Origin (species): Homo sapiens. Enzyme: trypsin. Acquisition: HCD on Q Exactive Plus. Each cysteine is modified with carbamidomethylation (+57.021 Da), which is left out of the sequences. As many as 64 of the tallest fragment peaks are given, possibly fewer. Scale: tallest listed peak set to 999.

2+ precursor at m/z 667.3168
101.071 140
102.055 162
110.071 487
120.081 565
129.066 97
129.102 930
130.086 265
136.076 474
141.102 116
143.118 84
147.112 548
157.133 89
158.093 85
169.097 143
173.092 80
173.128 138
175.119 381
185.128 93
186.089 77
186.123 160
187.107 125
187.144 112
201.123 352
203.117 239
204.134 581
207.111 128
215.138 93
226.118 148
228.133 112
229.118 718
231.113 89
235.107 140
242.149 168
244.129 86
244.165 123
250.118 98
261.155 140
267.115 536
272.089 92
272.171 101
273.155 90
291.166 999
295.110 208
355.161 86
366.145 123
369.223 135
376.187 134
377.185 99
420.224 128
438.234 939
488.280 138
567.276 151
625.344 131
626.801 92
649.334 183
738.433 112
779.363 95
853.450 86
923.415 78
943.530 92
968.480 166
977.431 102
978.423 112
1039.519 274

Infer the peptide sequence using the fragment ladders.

The precursor ion (m/z 667.3168, charge 2+) has a neutral mass of 1332.619 Da.

y ladder (C-terminus first), start = water + proton (19.018):
y1 147.112: +128.094 = K
y2 261.155: +114.043 = N
y4 488.280: +227.125 = possibly A + R, or L/I + N, or Q + V (order not shown)
y5 625.344: +137.064 = H
y6 738.433: +113.089 = L/I
y7 853.450: +115.017 = D
y8 968.480: +115.030 = D
y9 1039.519: +71.039 = A
From the final y ion to the whole peptide (MH+): 294.11 = possibly F + M(+15.99), or M + Y (order not shown)

The b ions, taken from the N-terminus, build up from a proton (1.007):
b2 295.110: +294.103 = possibly F + M(+15.99), or M + Y (order not shown)
b3 366.145: +71.035 = A

So far the sequence reads (294.103 Da)ADDLH(227.125 Da)NK, with masses in place of the unread parts. Read L as L or I.

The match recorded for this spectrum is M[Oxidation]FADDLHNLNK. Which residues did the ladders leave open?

294.103 = M[Oxidation]F (calculated 294.104)
227.125 = NL (calculated 227.127)
Total: 1332.613 Da calculated, 1332.619 Da from the precursor.

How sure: 99%
Explained peaks:
| m/z | ion |
|---|---|
| 129.102 | y1-H2O |
| 120.081 | immonium F |
| 147.112 | y1 |
| 267.115 | a2 |
| 110.071 | immonium H |
| 1039.519 | y9 |
| 130.086 | y1-NH3 |
| 295.110 | b2 |
| 968.480 | y8 |
| 261.155 | y2 |
| 488.280 | y4 |
| 625.344 | y5 |
| 366.145 | b3 |
| 738.433 | y6 |
| 231.113 | b2-CH4SO |
| 244.129 | y2-NH3 |
| 853.450 | y7 |